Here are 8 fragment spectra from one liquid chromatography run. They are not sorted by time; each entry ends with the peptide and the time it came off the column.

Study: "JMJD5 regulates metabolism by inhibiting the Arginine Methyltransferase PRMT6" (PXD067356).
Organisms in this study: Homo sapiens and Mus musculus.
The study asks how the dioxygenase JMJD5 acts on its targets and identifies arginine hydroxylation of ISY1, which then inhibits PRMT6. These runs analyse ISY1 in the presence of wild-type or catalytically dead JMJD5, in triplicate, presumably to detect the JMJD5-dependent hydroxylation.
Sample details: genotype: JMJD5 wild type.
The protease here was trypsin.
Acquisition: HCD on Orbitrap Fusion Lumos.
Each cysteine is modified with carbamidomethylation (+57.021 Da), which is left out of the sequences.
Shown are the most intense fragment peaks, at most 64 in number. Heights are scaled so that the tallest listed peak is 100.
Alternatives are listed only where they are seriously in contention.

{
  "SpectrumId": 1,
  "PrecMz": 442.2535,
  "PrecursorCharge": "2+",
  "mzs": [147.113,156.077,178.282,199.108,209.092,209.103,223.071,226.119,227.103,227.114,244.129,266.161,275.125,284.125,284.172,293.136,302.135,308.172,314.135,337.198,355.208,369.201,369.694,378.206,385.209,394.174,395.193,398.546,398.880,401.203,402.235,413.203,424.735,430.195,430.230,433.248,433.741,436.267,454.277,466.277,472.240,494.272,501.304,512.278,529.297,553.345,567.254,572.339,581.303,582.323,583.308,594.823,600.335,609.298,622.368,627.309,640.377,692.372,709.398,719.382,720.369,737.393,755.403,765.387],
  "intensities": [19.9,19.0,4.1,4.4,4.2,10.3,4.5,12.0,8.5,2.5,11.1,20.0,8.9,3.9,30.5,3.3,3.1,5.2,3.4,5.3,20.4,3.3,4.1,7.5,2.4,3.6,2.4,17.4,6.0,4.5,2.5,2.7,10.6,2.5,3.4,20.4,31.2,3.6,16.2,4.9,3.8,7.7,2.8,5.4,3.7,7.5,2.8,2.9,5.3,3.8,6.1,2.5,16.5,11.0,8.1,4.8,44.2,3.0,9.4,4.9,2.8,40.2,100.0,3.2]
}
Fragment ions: 147.113 y1 +K | 284.172 y2 +H | 355.208 y3 +A | 454.277 y4 +V | 553.345 y5 +V | 640.377 y6 +S | 755.403 y7 +D | 378.206 y7^2+ | 244.129 b2 +KD | 430.230 b4 +SV | 529.297 b5 +V | 600.335 b6 +A | 737.393 b7 +H | 369.201 b7^2+ | 266.161 y2-18 | 337.198 y3-18 | 436.267 y4-18 | 622.368 y6-18 | 369.694 y7-17^2+ | 226.119 b2-18 | 227.103 b2-17 | 314.135 b3-17 | 413.203 b4-17 | 582.323 b6-18 | 583.308 b6-17 | 719.382 b7-18 | 720.369 b7-17 | 402.235 a4 | 501.304 a5 | 572.339 a6 | 709.398 a7 | 433.248 p-18^2+ | 433.741 p-17^2+ | 209.103 internal AH | 284.125 internal DSV-18 | 302.135 internal DSV | 308.172 internal VAH | 401.203 internal DSVV
First choice: KDSVVAHK
Estimated probability: 99%
Runners-up: none found
Eluted at 4.9 min

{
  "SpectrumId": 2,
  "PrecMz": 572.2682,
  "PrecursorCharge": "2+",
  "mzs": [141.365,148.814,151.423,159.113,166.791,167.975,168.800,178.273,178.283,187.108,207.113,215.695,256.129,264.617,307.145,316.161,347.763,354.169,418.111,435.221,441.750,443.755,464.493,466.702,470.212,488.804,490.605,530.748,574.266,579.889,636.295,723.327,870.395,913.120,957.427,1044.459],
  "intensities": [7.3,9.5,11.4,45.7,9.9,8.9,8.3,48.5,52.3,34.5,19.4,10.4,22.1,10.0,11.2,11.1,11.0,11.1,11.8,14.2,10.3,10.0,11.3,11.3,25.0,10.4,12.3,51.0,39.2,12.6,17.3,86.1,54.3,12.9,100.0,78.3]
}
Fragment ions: 435.221 y4 | 636.295 y6 +NS | 723.327 y7 +S | 870.395 y8 +F | 957.427 y9 +S | 1044.459 y10 +S | 187.108 b2 +VS | 470.212 y9-18^2+ | 256.129 b3-18 | 159.113 a2
First choice: VSSFSNSSSNK
Estimated probability: 99%
Runners-up: none found
Eluted at 10.2 min

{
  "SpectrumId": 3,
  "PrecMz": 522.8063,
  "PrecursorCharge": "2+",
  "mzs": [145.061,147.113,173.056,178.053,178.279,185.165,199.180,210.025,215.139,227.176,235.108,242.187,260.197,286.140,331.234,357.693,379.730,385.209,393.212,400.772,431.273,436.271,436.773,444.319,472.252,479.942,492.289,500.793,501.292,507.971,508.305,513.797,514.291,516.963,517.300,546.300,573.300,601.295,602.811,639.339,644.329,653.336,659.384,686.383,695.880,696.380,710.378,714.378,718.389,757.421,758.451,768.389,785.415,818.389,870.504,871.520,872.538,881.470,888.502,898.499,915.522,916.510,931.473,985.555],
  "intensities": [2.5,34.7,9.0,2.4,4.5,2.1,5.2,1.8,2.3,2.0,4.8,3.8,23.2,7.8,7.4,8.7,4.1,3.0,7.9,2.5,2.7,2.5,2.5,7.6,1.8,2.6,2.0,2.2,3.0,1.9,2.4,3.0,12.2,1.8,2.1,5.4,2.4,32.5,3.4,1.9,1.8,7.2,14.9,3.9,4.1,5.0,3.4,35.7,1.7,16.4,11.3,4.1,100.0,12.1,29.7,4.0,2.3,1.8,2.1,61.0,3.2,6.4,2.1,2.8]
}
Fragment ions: 147.113 y1 +K | 260.197 y2 +L | 331.234 y3 +A | 444.319 y4 +L | 888.502 y8 | 472.252 b4 | 601.295 b5 +E | 714.378 b6 +L | 357.693 b6^2+ | 785.415 b7 +A | 393.212 b7^2+ | 898.499 b8 +L | 242.187 y2-18 | 768.389 b7-17 | 881.470 b8-17 | 573.300 a5 | 686.383 a6 | 757.421 a7 | 870.504 a8 | 513.797 p-18^2+ | 514.291 p-17^2+
First choice: RESVELALK
Estimated probability: 99%
Runners-up: none found
Eluted at 26.7 min

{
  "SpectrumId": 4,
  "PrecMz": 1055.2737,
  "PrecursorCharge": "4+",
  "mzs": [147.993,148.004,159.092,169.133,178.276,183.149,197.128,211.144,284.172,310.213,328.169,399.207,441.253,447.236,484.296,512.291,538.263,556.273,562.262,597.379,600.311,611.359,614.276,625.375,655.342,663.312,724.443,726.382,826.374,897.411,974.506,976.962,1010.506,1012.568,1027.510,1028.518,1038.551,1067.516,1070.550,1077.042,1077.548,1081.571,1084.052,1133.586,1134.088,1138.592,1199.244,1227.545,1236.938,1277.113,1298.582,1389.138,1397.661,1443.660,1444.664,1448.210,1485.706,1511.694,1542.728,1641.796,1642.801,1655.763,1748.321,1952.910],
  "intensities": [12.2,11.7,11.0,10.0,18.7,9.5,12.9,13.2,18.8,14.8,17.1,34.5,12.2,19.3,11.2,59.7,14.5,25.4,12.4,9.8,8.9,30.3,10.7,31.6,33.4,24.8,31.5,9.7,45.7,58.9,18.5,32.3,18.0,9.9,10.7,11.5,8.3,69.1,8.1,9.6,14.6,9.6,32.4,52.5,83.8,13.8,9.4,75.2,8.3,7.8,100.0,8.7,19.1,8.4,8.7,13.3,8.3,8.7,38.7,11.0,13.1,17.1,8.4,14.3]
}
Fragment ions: 284.172 y2 +HK | 447.236 y3 +Y | 562.262 y4 +D | 663.312 y5 +T | 826.374 y6 +Y | 897.411 y7 +A | 1067.516 y9 +GL | 1227.545 y10 +C | 614.276 y10^2+ | 1298.582 y11 +A | 1397.661 y12 +V | 1511.694 y13 +N | 1655.763 y15 +GS | 1952.910 y18 +PSL | 976.962 y18^2+ | 1027.510 y27^3+ | 211.144 b2 +IP | 310.213 b3 +V | 441.253 b4 +M | 512.291 b5 +A | 625.375 b6 +L | 724.443 b7 +V | 1081.571 b11 | 1138.592 b12 +G | 1084.052 b20^2+ | 1133.586 b21^2+ +V | 183.149 a2 | 484.296 a5 | 597.379 a6 | 169.133 internal PV-28 | 197.128 internal PV | 328.169 internal PVM | 399.207 internal PVMA | 556.273 internal PSLGSN | 611.359 internal PVMALV | 159.092 imm W | 1134.088 b21^2+ iso1
First choice: IPVMALVGNDAGWTQISREQVPSLGSNVACGLAYTDYHK
Estimated probability: 99%
Runners-up: none found
Eluted at 51.1 min

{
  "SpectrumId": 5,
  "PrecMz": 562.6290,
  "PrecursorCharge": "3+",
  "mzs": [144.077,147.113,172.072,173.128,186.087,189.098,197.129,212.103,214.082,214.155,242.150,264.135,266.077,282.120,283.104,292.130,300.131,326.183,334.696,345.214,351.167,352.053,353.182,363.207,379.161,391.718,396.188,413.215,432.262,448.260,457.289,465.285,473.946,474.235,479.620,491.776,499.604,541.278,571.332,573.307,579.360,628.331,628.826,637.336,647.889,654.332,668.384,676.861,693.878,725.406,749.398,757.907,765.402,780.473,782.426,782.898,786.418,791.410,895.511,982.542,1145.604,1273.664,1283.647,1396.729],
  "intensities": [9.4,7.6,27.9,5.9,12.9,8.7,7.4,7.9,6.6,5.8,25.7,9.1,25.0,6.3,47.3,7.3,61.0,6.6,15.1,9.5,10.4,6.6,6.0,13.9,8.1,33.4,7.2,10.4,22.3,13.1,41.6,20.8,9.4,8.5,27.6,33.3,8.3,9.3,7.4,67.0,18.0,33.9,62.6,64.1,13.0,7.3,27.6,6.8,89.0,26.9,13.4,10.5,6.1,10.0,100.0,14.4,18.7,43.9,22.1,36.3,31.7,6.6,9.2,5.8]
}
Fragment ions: 147.113 y1 +K | 457.289 y4 +PGR | 571.332 y5 +N | 668.384 y6 +P | 334.696 y6^2+ | 725.406 y7 +G | 363.207 y7^2+ | 782.426 y8 +G | 391.718 y8^2+ | 895.511 y9 +I | 448.260 y9^2+ | 982.542 y10 +S | 491.776 y10^2+ | 1145.604 y11 +Y | 573.307 y11^2+ | 1273.664 y12 +Q | 637.336 y12^2+ | 693.878 y13^2+ +I | 757.907 y14^2+ +Q | 786.418 y15^2+ +G | 172.072 b2 +NG | 300.131 b3 +Q | 413.215 b4 +I | 541.278 b5 +Q | 326.183 y6-17^2+ | 765.402 y8-17 | 628.331 y12-18^2+ | 628.826 y12-17^2+ | 749.398 y14-17^2+ | 282.120 b3-18 | 283.104 b3-17 | 396.188 b4-17 | 144.077 a2 | 186.087 internal GQ | 212.103 internal PN | 214.155 internal QI-28 | 242.150 internal QI | 264.135 internal QY-28 | 292.130 internal QY | 379.161 internal QYS
First choice: NGQIQYSIGGPNPGRK
Estimated probability: 99%
Runners-up: none found
Eluted at 26.2 min

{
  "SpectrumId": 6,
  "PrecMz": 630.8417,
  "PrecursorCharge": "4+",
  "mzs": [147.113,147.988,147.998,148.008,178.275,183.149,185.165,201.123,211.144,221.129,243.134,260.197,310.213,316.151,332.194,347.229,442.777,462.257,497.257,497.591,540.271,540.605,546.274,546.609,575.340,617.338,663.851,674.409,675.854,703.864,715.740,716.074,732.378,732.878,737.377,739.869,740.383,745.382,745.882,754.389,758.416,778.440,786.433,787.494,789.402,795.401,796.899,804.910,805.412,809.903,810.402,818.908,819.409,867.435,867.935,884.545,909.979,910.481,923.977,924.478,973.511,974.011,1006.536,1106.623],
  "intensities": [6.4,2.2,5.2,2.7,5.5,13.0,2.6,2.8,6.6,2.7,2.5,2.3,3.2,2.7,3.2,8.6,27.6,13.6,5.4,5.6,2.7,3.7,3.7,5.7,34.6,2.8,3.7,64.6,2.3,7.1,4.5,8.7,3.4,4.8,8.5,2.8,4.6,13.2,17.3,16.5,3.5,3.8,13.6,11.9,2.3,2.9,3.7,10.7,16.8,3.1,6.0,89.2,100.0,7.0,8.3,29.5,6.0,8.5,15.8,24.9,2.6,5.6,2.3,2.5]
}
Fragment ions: 147.113 y1 +K | 260.197 y2 +L | 347.229 y3 +S | 462.257 y4 +D | 575.340 y5 +L | 674.409 y6 +V | 787.494 y7 +I | 884.545 y8 +P | 442.777 y8^2+ | 715.740 y19^3+ | 786.433 y21^3+ +PD | 703.864 b12^2+ | 754.389 b13^2+ +T | 818.908 b14^2+ +E | 546.274 b14^3+ | 867.435 b15^2+ +P | 923.977 b16^2+ +I | 973.511 b17^2+ +V | 745.382 b13-18^2+ | 809.903 b14-18^2+ | 810.402 b14-17^2+ | 183.149 internal PI-28 | 201.123 internal IS | 211.144 internal PI | 310.213 internal PIV | 316.151 internal LDS | 546.609 b14^3+ iso1 | 716.074 y19^3+ iso1 | 745.882 b13-18^2+ iso1 | 819.409 b14^2+ iso1 | 867.935 b15^2+ iso1 | 924.478 b16^2+ iso1 | 974.011 b17^2+ iso1
First choice: YPDSRISRLFNGTEPIVLDSLK
Estimated probability: 99%
Runners-up: none found
Eluted at 47.2 min

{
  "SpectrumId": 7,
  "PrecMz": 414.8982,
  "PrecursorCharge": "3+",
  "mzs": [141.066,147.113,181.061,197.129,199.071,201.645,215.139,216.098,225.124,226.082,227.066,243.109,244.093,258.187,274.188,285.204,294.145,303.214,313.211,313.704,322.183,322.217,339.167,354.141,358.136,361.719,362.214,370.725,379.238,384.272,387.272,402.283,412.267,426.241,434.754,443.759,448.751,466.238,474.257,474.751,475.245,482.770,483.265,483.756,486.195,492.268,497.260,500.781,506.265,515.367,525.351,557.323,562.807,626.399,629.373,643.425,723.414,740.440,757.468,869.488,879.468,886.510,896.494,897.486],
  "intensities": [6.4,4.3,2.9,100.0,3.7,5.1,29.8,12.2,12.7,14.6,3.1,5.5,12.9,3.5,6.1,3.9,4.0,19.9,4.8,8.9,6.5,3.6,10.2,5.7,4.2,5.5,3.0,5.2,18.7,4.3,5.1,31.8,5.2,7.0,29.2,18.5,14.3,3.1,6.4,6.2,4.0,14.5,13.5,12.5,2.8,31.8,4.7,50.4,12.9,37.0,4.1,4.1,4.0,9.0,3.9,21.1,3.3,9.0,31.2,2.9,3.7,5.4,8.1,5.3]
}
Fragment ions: 147.113 y1 +K | 303.214 y2 +R | 402.283 y3 +V | 201.645 y3^2+ | 515.367 y4 +L | 258.187 y4^2+ | 643.425 y5 +Q | 322.217 y5^2+ | 757.468 y6 +N | 379.238 y6^2+ | 886.510 y7 +E | 443.759 y7^2+ | 500.781 y8^2+ +N | 557.323 y9^2+ +L | 285.204 y2-18 | 384.272 y3-18 | 626.399 y5-17 | 313.704 y5-17^2+ | 740.440 y6-17 | 370.725 y6-17^2+ | 869.488 y7-17 | 434.754 y7-18^2+ | 492.268 y8-17^2+ | 225.124 b2-18 | 339.167 b3-18 | 215.139 a2 | 216.098 internal NE-28 | 226.082 internal NE-18 | 243.109 internal NQ | 244.093 internal NE | 358.136 internal NEN | 486.195 internal NENQ
First choice: ELNENQLVRK
Estimated probability: 99%
Runners-up: none found
Eluted at 23.0 min

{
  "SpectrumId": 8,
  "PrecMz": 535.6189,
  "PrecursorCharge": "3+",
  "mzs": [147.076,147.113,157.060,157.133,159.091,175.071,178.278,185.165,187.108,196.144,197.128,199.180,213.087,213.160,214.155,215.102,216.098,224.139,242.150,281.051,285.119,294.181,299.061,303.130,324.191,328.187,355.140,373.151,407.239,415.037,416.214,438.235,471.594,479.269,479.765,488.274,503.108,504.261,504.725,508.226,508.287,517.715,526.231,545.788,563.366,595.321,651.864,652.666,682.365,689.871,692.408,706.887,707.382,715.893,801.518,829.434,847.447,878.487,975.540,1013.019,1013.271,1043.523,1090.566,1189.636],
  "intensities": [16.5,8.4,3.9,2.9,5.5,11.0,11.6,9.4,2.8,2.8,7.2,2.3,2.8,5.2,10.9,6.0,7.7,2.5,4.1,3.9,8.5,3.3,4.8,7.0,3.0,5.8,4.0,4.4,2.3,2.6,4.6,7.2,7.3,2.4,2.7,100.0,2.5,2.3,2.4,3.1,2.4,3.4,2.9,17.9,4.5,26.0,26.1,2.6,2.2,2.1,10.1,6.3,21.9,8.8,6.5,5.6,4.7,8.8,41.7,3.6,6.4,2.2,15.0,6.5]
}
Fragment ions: 147.113 y1 +K | 294.181 y2 +F | 563.366 y4 +RL | 692.408 y5 +E | 878.487 y6 +W | 975.540 y7 +P | 488.274 y7^2+ | 1090.566 y8 +D | 545.788 y8^2+ | 1189.636 y9 +V | 595.321 y9^2+ | 651.864 y10^2+ +I | 715.893 y11^2+ +Q | 175.071 b2 +SS | 303.130 b3 +Q | 416.214 b4 +I | 479.269 y7-18^2+ | 479.765 y7-17^2+ | 706.887 y11-18^2+ | 707.382 y11-17^2+ | 157.060 b2-18 | 285.119 b3-18 | 147.076 a2 | 185.165 internal IV-28 | 187.108 internal VD-28 | 213.087 internal DP | 213.160 internal IV | 214.155 internal QI-28 | 215.102 internal VD | 216.098 internal SQ | 242.150 internal QI | 328.187 internal IVD | 682.365 internal PWERL | 829.434 internal PWERLF | 159.091 imm W
First choice: SSQIVDPWERLFK
Estimated probability: 99%
Runners-up: none found
Eluted at 44.9 min